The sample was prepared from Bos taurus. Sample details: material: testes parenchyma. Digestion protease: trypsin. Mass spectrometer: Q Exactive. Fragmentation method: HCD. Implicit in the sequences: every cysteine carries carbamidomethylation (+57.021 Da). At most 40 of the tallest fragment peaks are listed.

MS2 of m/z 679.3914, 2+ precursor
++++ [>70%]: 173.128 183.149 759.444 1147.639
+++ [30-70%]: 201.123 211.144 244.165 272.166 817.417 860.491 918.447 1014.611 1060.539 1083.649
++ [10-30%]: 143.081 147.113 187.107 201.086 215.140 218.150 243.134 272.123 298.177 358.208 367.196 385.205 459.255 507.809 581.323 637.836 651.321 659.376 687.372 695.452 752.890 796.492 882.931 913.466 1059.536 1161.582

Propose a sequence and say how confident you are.
1. PLSSLTPLIM(ox)AAK 0.85
2. PLSSLTP(ox)LIMAAK 0.15
Too few site-determining ions to place the modification firmly.

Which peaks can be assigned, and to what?
183.149 -> a2; 1147.639 -> y11; 759.444 -> y7; 201.123 -> y2-NH3; 211.144 -> b2; 860.491 -> y8; 298.177 -> b3; 215.140 -> int(LT); 218.150 -> y2; 147.113 -> y1; 367.196 -> b4-H2O; 796.492 -> y8-CH4SO; 143.081 -> int(AA); 385.205 -> b4

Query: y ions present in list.
y1, y2, y7, y8 and y11.